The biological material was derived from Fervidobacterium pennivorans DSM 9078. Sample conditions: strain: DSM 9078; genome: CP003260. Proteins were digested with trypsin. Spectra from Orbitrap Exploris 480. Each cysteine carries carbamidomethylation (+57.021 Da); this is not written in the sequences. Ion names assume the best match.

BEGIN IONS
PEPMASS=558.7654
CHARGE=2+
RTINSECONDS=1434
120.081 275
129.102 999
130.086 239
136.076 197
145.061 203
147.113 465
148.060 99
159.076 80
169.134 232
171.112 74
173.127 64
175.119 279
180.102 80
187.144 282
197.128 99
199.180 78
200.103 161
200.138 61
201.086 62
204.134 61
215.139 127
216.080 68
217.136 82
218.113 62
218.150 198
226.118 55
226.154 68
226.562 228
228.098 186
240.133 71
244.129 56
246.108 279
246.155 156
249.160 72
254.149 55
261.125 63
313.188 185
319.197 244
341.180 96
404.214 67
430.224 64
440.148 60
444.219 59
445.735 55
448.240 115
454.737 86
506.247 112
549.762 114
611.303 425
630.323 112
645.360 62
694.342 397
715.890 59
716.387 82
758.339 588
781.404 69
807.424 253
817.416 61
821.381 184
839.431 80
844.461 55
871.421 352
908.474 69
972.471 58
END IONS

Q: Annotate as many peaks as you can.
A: y1-H2O at 129.102, y6 at 758.339, y1 at 147.113, y5 at 611.303, y6-CH4SO at 694.342, y7 at 871.421, b3 at 246.108, y7-CH4SO at 807.424, y3 at 319.197, y1-NH3 at 130.086, b2 at 145.061, y2 at 218.150, imm Y at 136.076, b3-H2O at 228.098, y4 at 448.240, parent-H2O(2+) at 549.762, y9-H2O(2+) at 506.247, b4-H2O at 341.180, y8-CH4SO at 908.474, a3 at 218.113, y2-H2O at 200.138, int M[+15.9949]YE at 440.148, y8 at 972.471

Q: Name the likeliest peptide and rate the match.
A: SGTLM[+15.9949]YETAK
P(correct): 0.99

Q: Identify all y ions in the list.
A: y1, y2, y3, y4, y5, y6, y7 and y8.

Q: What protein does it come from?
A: Succinyl-CoA synthetase, alpha subunit (Ferpe_0306, H9UAA4), residues 150 to 159.